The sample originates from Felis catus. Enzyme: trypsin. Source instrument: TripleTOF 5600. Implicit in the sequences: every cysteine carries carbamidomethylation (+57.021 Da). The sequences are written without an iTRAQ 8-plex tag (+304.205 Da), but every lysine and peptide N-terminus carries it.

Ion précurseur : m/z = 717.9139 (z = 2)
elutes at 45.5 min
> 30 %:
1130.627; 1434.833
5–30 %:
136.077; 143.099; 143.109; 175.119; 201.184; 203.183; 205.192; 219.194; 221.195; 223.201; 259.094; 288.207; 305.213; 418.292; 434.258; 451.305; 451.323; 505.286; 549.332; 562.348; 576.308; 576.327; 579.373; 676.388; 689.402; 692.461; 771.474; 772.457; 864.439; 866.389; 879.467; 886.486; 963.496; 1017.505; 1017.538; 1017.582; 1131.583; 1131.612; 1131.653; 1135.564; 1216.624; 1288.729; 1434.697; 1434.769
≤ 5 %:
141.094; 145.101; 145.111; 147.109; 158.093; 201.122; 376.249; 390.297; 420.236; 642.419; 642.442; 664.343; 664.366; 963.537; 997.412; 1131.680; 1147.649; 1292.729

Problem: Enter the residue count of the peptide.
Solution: A total of 10 residues.

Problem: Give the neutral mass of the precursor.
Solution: With 1.00728 as the proton mass, (m/z − 1.00728) × 2 = 1433.813 Da.

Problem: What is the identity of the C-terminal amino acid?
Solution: Arginine, i.e. R.

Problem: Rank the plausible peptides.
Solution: LMDEAVLALR, secure

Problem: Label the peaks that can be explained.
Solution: 158.093: y_1-NH3 | 175.119: y_1 | 288.207: y_2 | 305.213: intact tag | 390.297: a_1 | 418.292: b_1 | 549.332: b_2 | 642.419: y_6 | 664.366: b_3 | 771.474: y_7 | 864.439: b_5 | 886.486: y_8 | 963.496: b_6 | 1017.538: y_9 | 1147.649: b_8 | 1434.833: p

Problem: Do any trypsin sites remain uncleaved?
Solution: Zero missed sites.